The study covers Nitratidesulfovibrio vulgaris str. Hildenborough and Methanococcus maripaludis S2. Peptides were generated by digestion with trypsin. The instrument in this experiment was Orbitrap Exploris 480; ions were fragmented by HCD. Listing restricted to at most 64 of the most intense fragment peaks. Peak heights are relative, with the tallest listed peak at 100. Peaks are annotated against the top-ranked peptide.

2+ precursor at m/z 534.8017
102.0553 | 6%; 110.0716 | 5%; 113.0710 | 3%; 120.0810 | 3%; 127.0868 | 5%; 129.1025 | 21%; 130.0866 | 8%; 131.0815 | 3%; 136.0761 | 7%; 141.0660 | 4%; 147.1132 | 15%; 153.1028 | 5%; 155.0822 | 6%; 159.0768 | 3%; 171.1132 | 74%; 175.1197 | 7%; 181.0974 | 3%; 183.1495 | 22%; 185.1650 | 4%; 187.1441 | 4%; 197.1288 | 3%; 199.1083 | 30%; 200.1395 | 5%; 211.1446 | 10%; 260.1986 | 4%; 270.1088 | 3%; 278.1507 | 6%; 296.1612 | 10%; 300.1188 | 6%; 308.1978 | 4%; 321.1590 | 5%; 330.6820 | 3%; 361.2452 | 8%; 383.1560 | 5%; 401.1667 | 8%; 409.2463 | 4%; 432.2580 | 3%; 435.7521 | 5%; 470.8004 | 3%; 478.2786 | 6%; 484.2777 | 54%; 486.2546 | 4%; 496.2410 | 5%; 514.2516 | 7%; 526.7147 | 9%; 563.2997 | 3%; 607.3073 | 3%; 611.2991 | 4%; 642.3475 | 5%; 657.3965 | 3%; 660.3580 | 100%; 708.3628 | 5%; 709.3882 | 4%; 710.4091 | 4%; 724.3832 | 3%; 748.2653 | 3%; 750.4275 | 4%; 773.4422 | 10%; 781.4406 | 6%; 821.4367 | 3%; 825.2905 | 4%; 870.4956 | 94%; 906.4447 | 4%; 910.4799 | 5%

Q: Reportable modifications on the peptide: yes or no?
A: Modifications to report: none.

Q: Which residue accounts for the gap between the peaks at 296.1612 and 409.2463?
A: Observed 113.0851, residue mass 113.0841, matched to leucine or isoleucine (L/I).

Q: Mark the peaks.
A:
ion	m/z
y1 +K	147.1132
y2 +I	260.1986
y3 +T	361.2452
y5 +SD	563.2997
y6 +P	660.3580
y6++	330.6820
y7 +I	773.4422
y8 +P	870.4956
y8++	435.7521
y9++ +P	484.2777
b2 +TP	199.1083
b3 +P	296.1612
b4 +I	409.2463
b7 +PSD	708.3628
y1-H2O	129.1025
y1-NH3	130.0866
y6-H2O	642.3475
b2-H2O	181.0974
b3-H2O	278.1507
a2	171.1132
int PI-CO	183.1495
int PI	211.1446
int PSD	300.1188
int PPI	308.1978
int PSDT	401.1667
int PSDTI	514.2516
int PPIPSD	607.3073

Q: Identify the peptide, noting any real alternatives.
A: TPPIPSDTIK (very strong)

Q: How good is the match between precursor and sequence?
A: Theoretical m/z 534.8004; mass error +2.4 ppm.

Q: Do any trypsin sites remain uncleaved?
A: There are none.